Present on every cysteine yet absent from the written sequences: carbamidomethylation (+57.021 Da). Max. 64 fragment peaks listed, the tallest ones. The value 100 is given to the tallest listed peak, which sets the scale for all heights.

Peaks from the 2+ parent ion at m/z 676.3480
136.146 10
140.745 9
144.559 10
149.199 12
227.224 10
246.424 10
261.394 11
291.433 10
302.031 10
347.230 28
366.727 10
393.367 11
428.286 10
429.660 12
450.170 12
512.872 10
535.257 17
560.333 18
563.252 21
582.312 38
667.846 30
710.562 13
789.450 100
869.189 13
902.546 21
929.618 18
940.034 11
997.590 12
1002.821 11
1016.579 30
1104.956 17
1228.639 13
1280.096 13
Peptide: TSM[Oxidation]NISQNITVK (probable)
Formula: C55H98N16O21S; Calculated monoisotopic mass: 1350.6813 Da; Precursor error: +0.1 ppm; Share of listed intensity explained: 42%; Bond coverage: 5 of 11; Protein: Large ribosomal subunit protein uL6m (MRPL6, P32904); Protein's organism: Saccharomyces cerevisiae; Stretches of unproven order: T1-S2, S6-I9, T10-K12
Fragment assignments: 789.450 = y(7)+, 582.312 = y(10)++, 1016.579 = y(9)+, 347.230 = y(3)+, 563.252 = b(5)+, 535.257 = a(5)+, 450.170 = b(4)+

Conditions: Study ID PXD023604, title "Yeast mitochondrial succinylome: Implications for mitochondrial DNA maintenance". Species: Saccharomyces cerevisiae. Recorded for this sample: material: mitochondria (mitoplasts); genotype: wild type; extract: anti-succinyllysine enrichment. Protease: trypsin. MS/MS on LTQ Orbitrap Elite, fragmentation by HCD.